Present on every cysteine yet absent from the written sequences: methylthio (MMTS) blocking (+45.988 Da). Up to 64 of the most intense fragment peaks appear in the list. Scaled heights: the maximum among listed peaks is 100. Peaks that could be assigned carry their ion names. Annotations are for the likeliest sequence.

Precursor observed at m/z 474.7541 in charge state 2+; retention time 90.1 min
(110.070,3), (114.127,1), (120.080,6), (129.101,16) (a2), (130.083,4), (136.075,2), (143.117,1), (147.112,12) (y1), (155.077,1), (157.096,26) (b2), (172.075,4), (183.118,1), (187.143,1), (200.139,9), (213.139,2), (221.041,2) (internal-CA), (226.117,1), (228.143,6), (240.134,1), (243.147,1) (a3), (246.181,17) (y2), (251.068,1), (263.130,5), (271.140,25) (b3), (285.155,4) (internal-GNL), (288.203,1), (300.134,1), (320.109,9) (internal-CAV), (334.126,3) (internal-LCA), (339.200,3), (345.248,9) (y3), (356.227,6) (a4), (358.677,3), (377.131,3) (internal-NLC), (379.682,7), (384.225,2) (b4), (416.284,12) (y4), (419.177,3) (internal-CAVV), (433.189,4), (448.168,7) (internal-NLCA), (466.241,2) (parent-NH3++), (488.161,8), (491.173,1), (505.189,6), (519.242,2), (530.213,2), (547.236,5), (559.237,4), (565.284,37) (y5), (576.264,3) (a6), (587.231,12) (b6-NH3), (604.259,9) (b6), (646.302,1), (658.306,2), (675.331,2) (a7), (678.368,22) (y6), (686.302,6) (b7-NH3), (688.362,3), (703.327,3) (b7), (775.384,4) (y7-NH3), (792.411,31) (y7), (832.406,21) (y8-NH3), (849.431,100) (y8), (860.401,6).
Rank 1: VGNLCAVVK
Estimated confidence: confident
Modified residues: only the fixed ones
Precursor mass error: +0.4 ppm
Explained intensity: 79%
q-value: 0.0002
Protein match: Aspartate aminotransferase (HPBE_LOCUS6469, A0A183FI07)
Position in protein: 260-268
Measured neutral mass: 947.494 Da

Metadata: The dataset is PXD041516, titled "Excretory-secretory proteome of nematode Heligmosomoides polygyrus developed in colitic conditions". Organism of origin: Heligmosomoides polygyrus bakeri. Experimental condition: material: excretory-secretory products; time: L4 stage (6 days post infection). The peptides come from proteins digested with trypsin. Instrument = LTQ Orbitrap Elite.